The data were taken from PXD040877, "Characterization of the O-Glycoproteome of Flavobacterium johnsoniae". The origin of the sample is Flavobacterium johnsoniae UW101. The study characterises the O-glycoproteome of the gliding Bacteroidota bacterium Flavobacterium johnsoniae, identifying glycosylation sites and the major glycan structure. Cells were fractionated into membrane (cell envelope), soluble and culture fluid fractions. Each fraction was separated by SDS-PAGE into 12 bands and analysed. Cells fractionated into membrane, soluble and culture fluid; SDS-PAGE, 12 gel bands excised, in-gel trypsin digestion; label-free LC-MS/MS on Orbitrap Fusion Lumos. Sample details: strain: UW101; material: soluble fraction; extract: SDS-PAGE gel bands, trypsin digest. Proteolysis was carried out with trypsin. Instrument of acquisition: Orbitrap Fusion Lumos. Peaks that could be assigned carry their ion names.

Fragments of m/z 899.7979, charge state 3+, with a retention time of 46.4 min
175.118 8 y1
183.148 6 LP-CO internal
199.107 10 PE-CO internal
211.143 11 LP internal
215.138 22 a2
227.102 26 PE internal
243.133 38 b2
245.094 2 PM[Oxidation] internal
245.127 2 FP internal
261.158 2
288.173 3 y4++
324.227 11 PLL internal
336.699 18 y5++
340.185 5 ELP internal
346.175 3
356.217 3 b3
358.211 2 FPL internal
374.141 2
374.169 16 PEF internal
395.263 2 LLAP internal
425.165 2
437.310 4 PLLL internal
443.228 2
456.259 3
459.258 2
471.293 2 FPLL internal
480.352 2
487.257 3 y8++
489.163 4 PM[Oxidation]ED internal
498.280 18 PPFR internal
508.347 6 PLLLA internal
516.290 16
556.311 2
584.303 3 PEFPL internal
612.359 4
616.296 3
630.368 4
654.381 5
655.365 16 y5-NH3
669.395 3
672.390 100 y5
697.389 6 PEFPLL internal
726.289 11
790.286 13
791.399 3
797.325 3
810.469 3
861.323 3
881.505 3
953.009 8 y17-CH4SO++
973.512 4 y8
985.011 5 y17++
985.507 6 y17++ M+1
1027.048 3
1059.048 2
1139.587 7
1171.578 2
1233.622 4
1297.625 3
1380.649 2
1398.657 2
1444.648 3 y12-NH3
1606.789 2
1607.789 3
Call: IELPEFPLLLAPM[Oxidation]EDVSDPPFRR (confidence 85%)
PTMs: oxidation on M13
Formula: C124H193N29O36S
Error: -6.1 ppm
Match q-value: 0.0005
From protein: tRNA-dihydrouridine synthase (Fjoh_1074, A5FL15)
Protein's organism: Flavobacterium johnsoniae
Measured neutral mass: 2696.372 Da
Termini: one end was not made by the enzyme